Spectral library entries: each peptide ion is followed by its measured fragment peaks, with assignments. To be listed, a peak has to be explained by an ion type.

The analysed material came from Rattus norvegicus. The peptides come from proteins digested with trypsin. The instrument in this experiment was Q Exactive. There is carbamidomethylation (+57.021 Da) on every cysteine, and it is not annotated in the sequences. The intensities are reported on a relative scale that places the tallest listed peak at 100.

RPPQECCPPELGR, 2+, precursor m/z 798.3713
157.108 32 y(1)-H2O
158.092 19 y(1)-NH3
175.119 58 y(1)
195.112 15 int(PP)
215.112 13 y(2)-NH3
226.117 31 int(PQ)
237.134 13 b(2)-NH3
254.163 33 b(2)
328.197 14 y(3)-NH3
345.226 58 y(3)
608.316 24 b(5)
651.347 17 y(6)-NH3
668.383 32 y(6)
720.315 20 y(12)++
789.369 31 parent-H2O++
789.853 100 parent-NH3++
900.379 16 a(7)
928.372 46 b(7)
988.422 20 y(8)
1251.514 42 b(10)
1342.590 27 y(11)
1421.611 12 b(12)
1439.642 41 y(12)
Match confidence: confident